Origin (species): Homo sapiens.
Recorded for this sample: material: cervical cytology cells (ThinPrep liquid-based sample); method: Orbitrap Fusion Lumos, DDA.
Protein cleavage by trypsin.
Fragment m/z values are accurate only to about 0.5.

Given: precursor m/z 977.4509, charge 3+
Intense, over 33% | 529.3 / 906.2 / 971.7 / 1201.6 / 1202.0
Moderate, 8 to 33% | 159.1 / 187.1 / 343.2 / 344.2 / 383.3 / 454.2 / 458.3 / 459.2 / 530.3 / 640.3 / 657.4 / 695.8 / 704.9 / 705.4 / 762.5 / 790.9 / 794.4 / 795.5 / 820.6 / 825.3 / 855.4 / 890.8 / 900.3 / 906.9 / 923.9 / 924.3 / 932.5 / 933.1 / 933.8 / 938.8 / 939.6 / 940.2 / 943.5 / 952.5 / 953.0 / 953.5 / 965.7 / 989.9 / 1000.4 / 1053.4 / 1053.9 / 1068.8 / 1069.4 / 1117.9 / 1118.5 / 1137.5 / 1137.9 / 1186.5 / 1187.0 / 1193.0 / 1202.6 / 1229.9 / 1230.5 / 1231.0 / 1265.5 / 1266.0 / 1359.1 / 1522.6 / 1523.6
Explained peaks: 159.1: Imm-W, 187.1: a2 or y2-H2O, 383.3: b3-H2O, 454.2: b4-H2O, 529.3: y6, 530.3: y6 isotope, 640.3: y13++ or y7-NH3, 657.4: y7, 762.5: y15++, 790.9: y16++, 794.4: y8, 795.5: y8 isotope, 820.6: y23+++, 825.3: b7, 906.2: y25+++, 923.9: y18++, 953.5: b8, 971.7: precursor-H2O+++, 1000.4: b18++, 1053.4: y20++, 1069.4: b19++, 1118.5: y21++, 1137.5: b20++, 1187.0: y22++, 1201.6: b21++, 1230.5: y23++, 1266.0: y24++, 1359.1: y25++, 1522.6: b13
Call: LTWASHEKMHEGDEGPGHHHKPGLGEG, probability 0.99
Modifications: none | Molecular formula: C126H184N40O40S | Theoretical neutral mass: 2929.3314 Da | Bonds covered: 15 of 26 | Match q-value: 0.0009 | Specificity: one end was not made by the enzyme | Order taken from the database: L1-T2, H10-E11, E14-H18, P22-G27